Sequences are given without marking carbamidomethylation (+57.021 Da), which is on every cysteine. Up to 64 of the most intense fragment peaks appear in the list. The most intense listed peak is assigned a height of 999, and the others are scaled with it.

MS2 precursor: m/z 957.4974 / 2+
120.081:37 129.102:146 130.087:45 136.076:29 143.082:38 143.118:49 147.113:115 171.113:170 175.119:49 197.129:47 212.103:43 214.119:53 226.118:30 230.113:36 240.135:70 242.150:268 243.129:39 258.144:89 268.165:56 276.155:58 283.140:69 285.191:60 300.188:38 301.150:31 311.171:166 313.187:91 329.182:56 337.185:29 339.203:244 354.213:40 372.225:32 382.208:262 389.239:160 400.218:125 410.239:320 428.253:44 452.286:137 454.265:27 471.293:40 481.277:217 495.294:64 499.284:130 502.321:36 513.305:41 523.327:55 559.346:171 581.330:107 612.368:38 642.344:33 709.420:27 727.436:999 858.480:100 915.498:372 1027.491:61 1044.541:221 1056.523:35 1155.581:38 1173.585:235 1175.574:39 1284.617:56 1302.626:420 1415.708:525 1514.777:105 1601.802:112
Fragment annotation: 147.113 is y1; 276.155 is y2; 389.239 is y3; 502.321 is y4; 559.346 is y5; 727.436 is y7; 858.480 is y8; 915.498 is y9; 1044.541 is y10; 1173.585 is y11; 1302.626 is y12; 1415.708 is y13; 1514.777 is y14; 1601.802 is y15; 171.113 is b2; 242.150 is b3; 313.187 is b4; 400.218 is b5; 499.284 is b6; 612.368 is b7; 1056.523 is b11; 1284.617 is b13; 129.102 is y1-H2O; 130.087 is y1-NH3; 258.144 is y2-H2O; 709.420 is y7-H2O; 1155.581 is y11-H2O; 382.208 is b5-H2O; 481.277 is b6-H2O; 143.118 is a2; 285.191 is a4; 372.225 is a5; 471.293 is a6; 143.082 is internal AA; 212.103 is internal AAS-H2O; 214.119 is internal AAA; 226.118 is internal PAG; 230.113 is internal AAS; 301.150 is internal AAAS; 329.182 is internal AASV; 339.203 is internal PAGL; 452.286 is internal PAGLL; 581.330 is internal PAGLLE
Putative peptide: VAAASVLEEEGMPAGLLEK
Match confidence: confident
Formula: C83H140N20O29S
Monoisotopic mass: 1912.9816 Da
Share of listed intensity explained: 82%
Protein match: 6-phosphogluconate dehydrogenase, decarboxylating (BRADI_1g54350v3, A0A2K2DRD6)
Taxon: Brachypodium distachyon
Stretches of unproven order: V1-A2

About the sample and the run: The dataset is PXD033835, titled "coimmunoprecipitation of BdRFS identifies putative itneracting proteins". Derived from Brachypodium distachyon. Recorded for this sample: material: leaf; health: healthy; extract: co-immunoprecipitation eluate, in-gel trypsin digest. Proteins were subjected to digestion with trypsin. Note that the instrument was Q Exactive HF. Fragment m/z values are singly charged equivalents where a charge could be assigned, and as recorded otherwise.